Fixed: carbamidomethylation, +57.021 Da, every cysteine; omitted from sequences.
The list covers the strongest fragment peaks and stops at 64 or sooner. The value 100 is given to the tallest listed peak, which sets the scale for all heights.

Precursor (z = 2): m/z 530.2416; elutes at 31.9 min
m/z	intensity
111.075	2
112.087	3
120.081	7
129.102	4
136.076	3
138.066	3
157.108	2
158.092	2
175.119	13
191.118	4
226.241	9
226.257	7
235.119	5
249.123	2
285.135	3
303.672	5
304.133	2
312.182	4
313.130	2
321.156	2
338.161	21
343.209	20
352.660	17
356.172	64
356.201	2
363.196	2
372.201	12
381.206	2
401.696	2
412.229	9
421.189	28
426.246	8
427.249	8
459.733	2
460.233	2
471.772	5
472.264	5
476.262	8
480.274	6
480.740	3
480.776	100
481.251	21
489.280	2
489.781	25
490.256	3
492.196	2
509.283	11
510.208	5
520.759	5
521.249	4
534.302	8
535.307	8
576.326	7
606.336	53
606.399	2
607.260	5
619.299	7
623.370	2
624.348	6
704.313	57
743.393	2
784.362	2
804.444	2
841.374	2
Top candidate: AFHPPS[+79.9663]PAR
Match probability: 0.99
Lower-ranked matches: nothing close
Mods: phosphorylation on S6; Formula: C45H67N14O14P; Calculated mass: 1058.4699 Da; Precursor mass error: -1.2 ppm; Bond coverage: 6 of 8; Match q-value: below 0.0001; Precursor neutral mass: 1058.469 Da
Ion assignments:
111.075	2	unassigned
112.087	3	R-NH3 immonium
120.081	7	F immonium
129.102	4	unassigned
136.076	3	unassigned
138.066	3	unassigned
157.108	2	y1-H2O
158.092	2	y1-NH3
175.119	13	y1
191.118	4	a2
226.241	9	unassigned
226.257	7	unassigned
235.119	5	internal HP
249.123	2	unassigned
285.135	3	internal FH
303.672	5	y6-H3PO4++
304.133	2	y5++
312.182	4	unassigned
313.130	2	unassigned
321.156	2	unassigned
338.161	21	b3-H2O
343.209	20	y3
352.660	17	y6++
356.172	64	b3
356.201	2	unassigned
363.196	2	unassigned
372.201	12	y7-H3PO4++
381.206	2	unassigned
401.696	2	unassigned
412.229	9	y4-H3PO4
421.189	28	y7++
426.246	8	unassigned
427.249	8	unassigned
459.733	2	unassigned
460.233	2	unassigned
471.772	5	unassigned
472.264	5	unassigned
476.262	8	unassigned
480.274	6	unassigned
480.740	3	unassigned
480.776	100	unassigned
481.251	21	p-H3PO4++
489.280	2	unassigned
489.781	25	unassigned
490.256	3	unassigned
492.196	2	y4-H2O
509.283	11	y5-H3PO4
510.208	5	y4
520.759	5	unassigned
521.249	4	unassigned
534.302	8	unassigned
535.307	8	unassigned
576.326	7	unassigned
606.336	53	y6-H3PO4
606.399	2	unassigned
607.260	5	y5
619.299	7	b6-H3PO4
623.370	2	unassigned
624.348	6	unassigned
704.313	57	y6
743.393	2	y7-H3PO4
784.362	2	unassigned
804.444	2	unassigned
841.374	2	y7

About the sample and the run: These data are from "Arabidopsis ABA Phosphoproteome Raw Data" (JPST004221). The sample originates from Arabidopsis thaliana. Experimental condition: strain: Col-0; genotype: wild type; material: root; treatment: abscisic acid (ABA); dose: 50 µM; time: 0 min; extract: phosphopeptide enrichment (HAMMOC). Enzymatic digestion was performed using trypsin. Fragment spectra were generated by HCD and measured on Q Exactive.